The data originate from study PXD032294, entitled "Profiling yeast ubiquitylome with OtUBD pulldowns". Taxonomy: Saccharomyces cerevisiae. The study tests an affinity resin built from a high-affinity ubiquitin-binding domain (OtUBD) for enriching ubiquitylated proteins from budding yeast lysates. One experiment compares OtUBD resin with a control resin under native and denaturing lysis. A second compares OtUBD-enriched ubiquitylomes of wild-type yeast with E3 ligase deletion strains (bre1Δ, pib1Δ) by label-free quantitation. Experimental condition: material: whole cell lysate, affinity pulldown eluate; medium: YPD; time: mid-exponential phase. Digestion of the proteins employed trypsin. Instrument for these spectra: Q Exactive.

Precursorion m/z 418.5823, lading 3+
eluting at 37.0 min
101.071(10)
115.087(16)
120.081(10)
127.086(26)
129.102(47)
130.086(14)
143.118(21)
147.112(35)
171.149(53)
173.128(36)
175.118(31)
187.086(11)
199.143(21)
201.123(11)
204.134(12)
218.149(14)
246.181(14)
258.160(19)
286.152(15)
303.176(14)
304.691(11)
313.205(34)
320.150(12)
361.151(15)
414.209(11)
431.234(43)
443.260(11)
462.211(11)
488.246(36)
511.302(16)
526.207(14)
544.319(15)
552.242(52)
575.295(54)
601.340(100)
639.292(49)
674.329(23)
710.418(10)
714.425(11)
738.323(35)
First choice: KKGEPLGLQQR
Reliability: high
Modified residues: none
Molecular formula: C54H96N18O16
Precursor error: -0.1 ppm
Share of listed intensity explained: 32%
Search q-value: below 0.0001
Species: Saccharomyces cerevisiae
Precursor neutral mass: 1252.725 Da
Order taken from the database: G3-E4
Annotation:
101.071(10) [imm. Q]
115.087(16) [?]
120.081(10) [?]
127.086(26) [?]
129.102(47) [b2²⁺]
130.086(14) [?]
143.118(21) [?]
147.112(35) [?]
171.149(53) [?]
173.128(36) [?]
175.118(31) [y1]
187.086(11) [?]
199.143(21) [?]
201.123(11) [?]
204.134(12) [?]
218.149(14) [?]
246.181(14) [?]
258.160(19) [?]
286.152(15) [y2-NH3]
303.176(14) [y2]
304.691(11) [?]
313.205(34) [?]
320.150(12) [?]
361.151(15) [?]
414.209(11) [y3-NH3]
431.234(43) [y3]
443.260(11) [b4]
462.211(11) [?]
488.246(36) [?]
511.302(16) [?]
526.207(14) [?]
544.319(15) [y4]
552.242(52) [?]
575.295(54) [?]
601.340(100) [y5]
639.292(49) [?]
674.329(23) [?]
710.418(10) [b7]
714.425(11) [y6]
738.323(35) [?]